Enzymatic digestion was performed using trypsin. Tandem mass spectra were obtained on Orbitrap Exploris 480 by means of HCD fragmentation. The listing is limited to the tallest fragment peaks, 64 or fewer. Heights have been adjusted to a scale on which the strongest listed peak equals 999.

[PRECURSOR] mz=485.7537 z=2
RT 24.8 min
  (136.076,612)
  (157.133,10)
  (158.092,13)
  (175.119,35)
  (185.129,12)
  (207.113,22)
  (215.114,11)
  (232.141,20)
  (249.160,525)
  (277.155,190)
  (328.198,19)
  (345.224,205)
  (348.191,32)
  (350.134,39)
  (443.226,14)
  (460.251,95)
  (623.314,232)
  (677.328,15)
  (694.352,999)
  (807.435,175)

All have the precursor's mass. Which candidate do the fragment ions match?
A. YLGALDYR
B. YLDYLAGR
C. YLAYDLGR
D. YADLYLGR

Choose C, YLAYDLGR.

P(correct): 0.99
Annotated peaks: {"Imm-Y": 136.076, "internal LA-CO": 157.133, "y1-NH3": 158.092, "y1": 175.119, "internal LA": 185.129, "y2-NH3": 215.114, "y2": 232.141, "a2": 249.160, "b2": 277.155, "y3-NH3": 328.198, "y3": 345.224, "b3": 348.191, "internal AYD": 350.134, "y4-NH3": 443.226, "y4": 460.251, "y5": 623.314, "y6-NH3": 677.328, "y6": 694.352, "y7": 807.435}